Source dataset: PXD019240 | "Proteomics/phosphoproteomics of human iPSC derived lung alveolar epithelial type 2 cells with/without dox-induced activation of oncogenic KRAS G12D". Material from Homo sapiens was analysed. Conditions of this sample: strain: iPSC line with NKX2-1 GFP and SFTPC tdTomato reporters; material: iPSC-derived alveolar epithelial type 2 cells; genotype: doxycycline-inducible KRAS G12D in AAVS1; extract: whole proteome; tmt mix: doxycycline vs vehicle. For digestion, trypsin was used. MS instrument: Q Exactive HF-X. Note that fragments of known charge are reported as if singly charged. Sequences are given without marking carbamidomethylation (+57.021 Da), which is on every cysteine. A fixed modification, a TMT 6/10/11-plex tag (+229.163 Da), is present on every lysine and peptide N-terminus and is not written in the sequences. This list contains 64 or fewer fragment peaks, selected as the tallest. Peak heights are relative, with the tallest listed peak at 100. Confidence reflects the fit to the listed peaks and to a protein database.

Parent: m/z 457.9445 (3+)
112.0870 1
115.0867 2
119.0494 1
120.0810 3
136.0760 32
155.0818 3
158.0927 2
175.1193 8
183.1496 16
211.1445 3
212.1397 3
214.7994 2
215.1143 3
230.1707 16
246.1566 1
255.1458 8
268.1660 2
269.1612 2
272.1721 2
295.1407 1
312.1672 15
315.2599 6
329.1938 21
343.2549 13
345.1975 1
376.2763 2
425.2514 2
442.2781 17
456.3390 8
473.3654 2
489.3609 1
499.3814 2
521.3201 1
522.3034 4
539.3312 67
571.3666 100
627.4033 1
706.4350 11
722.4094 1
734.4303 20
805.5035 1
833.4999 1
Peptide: LLDYVPIGPR (confident)
Elemental formula: C62[13C]4H107N14[15N]O16
Theoretical neutral mass: 1370.8125 Da
Mass error: -0.6 ppm
Cleavages seen: 9 of 9
From protein: Vesicle-fusing ATPase (NSF, P46459)
Location: 608-617
Precursor neutral mass: 1370.812 Da
Stretches of unproven order: none
Fragment assignments:
112.0870 imm(R-NH3)
136.0760 imm(Y)
155.0818 int. GP
158.0927 y1-NH3
175.1193 y1
183.1496 int. PI-CO
211.1445 int. PI
230.1707 tag ion
255.1458 y2-NH3
268.1660 int. PIG
272.1721 y2
312.1672 y3-NH3
315.2599 a1
329.1938 y3
343.2549 b1
425.2514 y4-NH3
442.2781 y4
456.3390 b2
522.3034 y5-NH3
539.3312 y5
571.3666 b3
706.4350 a4
734.4303 b4
805.5035 a5
833.4999 b5